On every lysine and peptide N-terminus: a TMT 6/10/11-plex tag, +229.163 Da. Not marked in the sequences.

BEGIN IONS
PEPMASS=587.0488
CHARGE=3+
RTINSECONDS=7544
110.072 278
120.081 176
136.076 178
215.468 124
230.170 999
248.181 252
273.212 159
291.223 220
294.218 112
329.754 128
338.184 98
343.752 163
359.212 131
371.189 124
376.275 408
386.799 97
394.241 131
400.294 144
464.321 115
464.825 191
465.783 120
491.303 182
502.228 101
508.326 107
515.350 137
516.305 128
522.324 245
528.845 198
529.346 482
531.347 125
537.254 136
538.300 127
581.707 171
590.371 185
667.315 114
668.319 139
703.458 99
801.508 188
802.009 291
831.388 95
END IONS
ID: KVIQEIVDK
ID confidence: 99%
PTMs: only the fixed ones
Error: +1.3 ppm
Matched intensity: 34%
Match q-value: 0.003
Neutral mass: 1758.125 Da
Peptide ends: one end was not made by the enzyme
Identified fragments: {"376.275": "y1", "491.303": "y2", "590.371": "y3", "703.458": "y4", "294.218": "b1^2", "343.752": "b2^2", "400.294": "b3^2", "464.321": "b4^2", "528.845": "b5^2", "230.170": "tag ion"}

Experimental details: The analysed material came from Homo sapiens. The sample: strain: SK-MEL-28; material: cultured cells; extract: MHC class I immunoprecipitated peptides. The digesting enzyme was trypsin. Fragmentation: HCD; instrument: Q Exactive HF.